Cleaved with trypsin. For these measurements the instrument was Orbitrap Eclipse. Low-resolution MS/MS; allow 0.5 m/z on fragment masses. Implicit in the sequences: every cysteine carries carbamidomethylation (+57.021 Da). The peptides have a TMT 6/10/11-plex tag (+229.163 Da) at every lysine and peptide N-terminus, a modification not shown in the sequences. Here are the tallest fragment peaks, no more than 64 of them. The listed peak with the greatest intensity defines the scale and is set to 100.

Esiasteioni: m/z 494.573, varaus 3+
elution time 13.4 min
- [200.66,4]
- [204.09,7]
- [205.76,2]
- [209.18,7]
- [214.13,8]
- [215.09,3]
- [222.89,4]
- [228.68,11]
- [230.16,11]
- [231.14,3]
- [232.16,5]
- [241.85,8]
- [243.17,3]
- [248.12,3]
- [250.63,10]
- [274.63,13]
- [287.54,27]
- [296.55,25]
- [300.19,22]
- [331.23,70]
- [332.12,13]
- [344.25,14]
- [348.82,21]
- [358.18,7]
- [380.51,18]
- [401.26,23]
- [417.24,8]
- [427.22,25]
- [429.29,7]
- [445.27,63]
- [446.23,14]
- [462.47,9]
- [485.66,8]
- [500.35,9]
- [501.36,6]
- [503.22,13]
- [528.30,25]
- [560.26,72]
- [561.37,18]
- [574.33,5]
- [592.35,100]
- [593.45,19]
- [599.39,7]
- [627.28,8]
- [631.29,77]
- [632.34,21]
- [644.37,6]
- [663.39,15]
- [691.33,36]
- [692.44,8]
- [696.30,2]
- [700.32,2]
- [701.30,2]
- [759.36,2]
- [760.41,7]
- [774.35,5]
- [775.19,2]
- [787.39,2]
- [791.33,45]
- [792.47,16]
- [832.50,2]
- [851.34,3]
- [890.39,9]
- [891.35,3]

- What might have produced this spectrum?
  NTM(+15.99)VCAGGDGVR
Estimated confidence: 99%

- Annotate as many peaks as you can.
  331.23 y3
503.22 y5
560.26 y6
631.29 y7
791.33 y8
890.39 y9
344.25 b1
445.27 b2
592.35 b3
691.33 b4
851.34 b5
429.29 y4-NH3
774.35 y8-NH3
427.22 b2-H2O
574.33 b3-H2O
417.24 a2
663.39 a4
561.37 y6 13C
593.45 b3 13C
632.34 y7 13C
692.44 b4 13C
775.19 y8-NH3 13C
792.47 y8 13C
891.35 y9 13C

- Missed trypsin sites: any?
  No site was missed.